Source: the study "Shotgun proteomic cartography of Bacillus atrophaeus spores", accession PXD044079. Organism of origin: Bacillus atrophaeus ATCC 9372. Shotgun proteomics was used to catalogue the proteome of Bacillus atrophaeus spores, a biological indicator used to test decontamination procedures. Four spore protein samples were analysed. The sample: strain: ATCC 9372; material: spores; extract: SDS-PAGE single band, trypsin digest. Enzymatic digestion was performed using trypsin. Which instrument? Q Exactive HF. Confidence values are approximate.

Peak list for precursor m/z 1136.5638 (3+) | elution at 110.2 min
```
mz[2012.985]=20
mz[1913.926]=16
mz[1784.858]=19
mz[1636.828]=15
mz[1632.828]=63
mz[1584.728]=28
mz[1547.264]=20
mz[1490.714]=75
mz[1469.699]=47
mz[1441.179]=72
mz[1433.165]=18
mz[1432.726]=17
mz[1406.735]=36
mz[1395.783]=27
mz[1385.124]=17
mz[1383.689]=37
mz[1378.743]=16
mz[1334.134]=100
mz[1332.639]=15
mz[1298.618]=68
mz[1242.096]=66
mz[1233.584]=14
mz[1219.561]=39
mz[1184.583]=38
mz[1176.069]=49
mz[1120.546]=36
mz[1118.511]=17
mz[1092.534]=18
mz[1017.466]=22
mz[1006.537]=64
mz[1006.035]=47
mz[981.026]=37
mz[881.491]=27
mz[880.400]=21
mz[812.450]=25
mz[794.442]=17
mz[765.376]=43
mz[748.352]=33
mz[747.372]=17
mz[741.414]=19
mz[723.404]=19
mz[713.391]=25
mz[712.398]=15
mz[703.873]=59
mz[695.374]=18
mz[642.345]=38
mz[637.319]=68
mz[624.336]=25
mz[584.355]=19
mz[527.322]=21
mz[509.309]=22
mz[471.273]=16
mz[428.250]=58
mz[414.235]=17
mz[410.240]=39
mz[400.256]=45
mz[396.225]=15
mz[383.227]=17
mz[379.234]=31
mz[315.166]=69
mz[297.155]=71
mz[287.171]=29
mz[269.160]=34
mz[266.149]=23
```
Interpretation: AGSVIVDVAIDQGGIVETVDHITTHDQPTYEK
Estimated confidence: 90%
Chemical formula: C148H235N39O53
Explained intensity: 68%
Bond coverage: 20 of 31
Source protein: Alanine dehydrogenase (BATR1942_13785, A0ABM5M0W5)
Position in protein: 258-289
Organism: Bacillus atrophaeus
Order not fixed by the main ion series: A1-V4, G13-I15, V16-E17, T18-V19, P28-K32
Fragment assignments: 637.319 y(5), 765.376 y(6), 880.400 y(7), 1017.466 y(8), 1118.511 y(9), 1219.561 y(10), 1332.639 y(11), 1469.699 y(12), 1584.728 y(13), 1784.858 y(15), 2012.985 y(17), 1120.546 y(20)^2+, 1184.583 y(21)^2+, 1242.096 y(22)^2+, 1298.618 y(23)^2+, 1334.134 y(24)^2+, 1383.689 y(25)^2+, 1441.179 y(26)^2+, 1490.714 y(27)^2+, 1547.264 y(28)^2+, 315.166 b(4), 428.250 b(5), 527.322 b(6), 642.345 b(7), 741.414 b(8), 812.450 b(9), 747.372 y(6)-H2O, 748.352 y(6)-NH3, 1176.069 y(21)-NH3^2+, 1233.584 y(22)-NH3^2+, 297.155 b(4)-H2O, 410.240 b(5)-H2O, 509.309 b(6)-H2O, 624.336 b(7)-H2O, 723.404 b(8)-H2O, 794.442 b(9)-H2O, 1378.743 b(15)-NH3, 287.171 a(4), 400.256 a(5)
Further peaks fit a co-eluting peptide: QVETILKENGVALPPALPEPPTANLNDIPAGAR, 3+, precursor 1135.96. Ions: 584.355 y(6), 1395.783 b(13), 1406.735 y(14), 1632.828 y(16)